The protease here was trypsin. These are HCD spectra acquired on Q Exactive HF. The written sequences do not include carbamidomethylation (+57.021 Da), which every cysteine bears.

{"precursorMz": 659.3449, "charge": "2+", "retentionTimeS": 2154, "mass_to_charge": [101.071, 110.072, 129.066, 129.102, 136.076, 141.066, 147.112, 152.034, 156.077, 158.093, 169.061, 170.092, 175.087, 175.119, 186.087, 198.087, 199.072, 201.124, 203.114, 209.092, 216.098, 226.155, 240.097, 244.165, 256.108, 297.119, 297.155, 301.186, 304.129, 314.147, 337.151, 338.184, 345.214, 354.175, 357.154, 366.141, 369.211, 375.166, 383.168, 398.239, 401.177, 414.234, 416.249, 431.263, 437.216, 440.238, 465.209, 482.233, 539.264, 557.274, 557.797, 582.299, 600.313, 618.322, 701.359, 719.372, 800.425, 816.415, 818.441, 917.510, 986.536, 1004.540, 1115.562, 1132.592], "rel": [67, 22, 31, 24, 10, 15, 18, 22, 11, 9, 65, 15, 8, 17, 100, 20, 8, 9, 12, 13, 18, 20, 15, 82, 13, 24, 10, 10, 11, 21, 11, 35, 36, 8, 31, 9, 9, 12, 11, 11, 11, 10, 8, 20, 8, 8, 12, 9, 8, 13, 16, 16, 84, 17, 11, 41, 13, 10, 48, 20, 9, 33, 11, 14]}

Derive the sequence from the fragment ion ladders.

The precursor's neutral mass is 1316.675 Da, given m/z 659.3449 and charge 2+.

y series, read from the C-terminus, beginning at water plus a proton (19.018):
y1 147.112: +128.094 = K
y2 244.165: +97.053 = P
y3 345.214: +101.049 = T
y4 416.249: +71.035 = A
y? 618.322: +202.073 = possibly A + M, or D + S
y? 719.372: +101.050 = T
y? 818.441: +99.069 = V
y? 917.510: +99.069 = V
y? 1004.540: +87.030 = S
y? 1132.592: +128.052 = Q
What is left from the last y ion to MH+: 185.09 = possibly A + N, or G + Q

b series read N-terminus first; origin at a proton (1.007):
b2 186.087: +185.080 = possibly A + N, or G + Q
b3 314.147: +128.060 = Q
b4 401.177: +87.030 = S

These singly charged ions give only part of the sequence: <gap 185.080>QSVVT<gap 202.073>ATPK.

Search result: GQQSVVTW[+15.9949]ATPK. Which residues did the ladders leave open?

The gap of 185.080 is GQ, calculated 185.080.
The gap of 202.073 is W[+15.9949], calculated 202.074.
The peptide's calculated mass is 1316.672 Da.

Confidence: 90%
Labelled peaks:
ion	m/z
Imm-Q	101.071
y1-H2O	129.102
y1	147.112
a2	158.093
b2-NH3	169.061
b2	186.087
internal-QS-H2O	198.087
internal-VT	201.124
internal-QS	216.098
y2-H2O	226.155
y2	244.165
b3-NH3	297.119
internal-TW[+15.9949]	304.129
b3	314.147
y3	345.214
internal-TW[+15.9949]A-H2O	357.154
internal-TW[+15.9949]A	375.166
b4-H2O	383.168
y4-H2O	398.239
b4	401.177
internal-QSVV	414.234
y4	416.249
b5-H2O	482.233
y10-H2O++	557.797
y5-H2O	600.313
y5	618.322
y6-H2O	701.359
y6	719.372
y7-H2O	800.425
y7	818.441
y8	917.510
y9-H2O	986.536
y9	1004.540
y10-NH3	1115.562
y10	1132.592